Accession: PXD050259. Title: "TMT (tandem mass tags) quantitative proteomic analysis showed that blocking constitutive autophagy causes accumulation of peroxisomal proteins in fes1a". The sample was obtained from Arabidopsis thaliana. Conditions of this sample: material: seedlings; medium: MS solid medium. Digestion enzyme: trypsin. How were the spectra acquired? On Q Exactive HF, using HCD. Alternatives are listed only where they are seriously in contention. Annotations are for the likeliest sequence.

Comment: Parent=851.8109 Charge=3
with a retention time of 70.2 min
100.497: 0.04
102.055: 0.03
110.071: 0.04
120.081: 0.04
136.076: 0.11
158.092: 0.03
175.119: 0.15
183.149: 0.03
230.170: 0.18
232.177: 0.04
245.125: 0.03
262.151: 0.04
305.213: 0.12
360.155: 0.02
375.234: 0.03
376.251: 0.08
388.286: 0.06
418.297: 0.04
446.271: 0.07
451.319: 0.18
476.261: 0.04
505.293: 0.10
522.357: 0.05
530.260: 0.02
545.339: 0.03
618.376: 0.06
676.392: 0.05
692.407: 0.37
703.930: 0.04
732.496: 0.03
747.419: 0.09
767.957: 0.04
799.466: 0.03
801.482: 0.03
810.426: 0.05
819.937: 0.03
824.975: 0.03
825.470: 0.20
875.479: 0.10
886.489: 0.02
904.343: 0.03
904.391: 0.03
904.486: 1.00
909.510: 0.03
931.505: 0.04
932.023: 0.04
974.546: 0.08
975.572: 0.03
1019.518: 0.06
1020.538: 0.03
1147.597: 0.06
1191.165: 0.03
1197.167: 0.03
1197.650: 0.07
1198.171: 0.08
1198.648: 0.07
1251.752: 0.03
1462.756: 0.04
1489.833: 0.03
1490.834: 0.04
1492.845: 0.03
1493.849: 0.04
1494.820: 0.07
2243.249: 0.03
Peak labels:
y1 175.119
y2 262.151
y3 375.234
y4 446.271
y5 545.339
y6 692.407
y8 904.486
y9 1019.518
b1 376.251
b2 505.293
b3 618.376
b4 747.419
b5 875.479
b6 974.546
b7 2+ 703.930
b8 2+ 767.957
b9 2+ 825.470
b11 2+ 931.505
y1-NH3 158.092
y2-NH3 245.125
int(PDF) 360.155
int(PDFVA) 530.260
int(K[+304.2071]QD) 676.392
imm E 102.055
imm F 120.081
intact tag 305.213
Possible identities:
  [+304.2071]-AELEQVK[+304.2071]QDPDFVALSR (very high)
Cleavages seen: 15 of 16; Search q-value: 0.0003; Observed mass: 2552.411 Da; Residues whose order the peaks leave open: P10-D11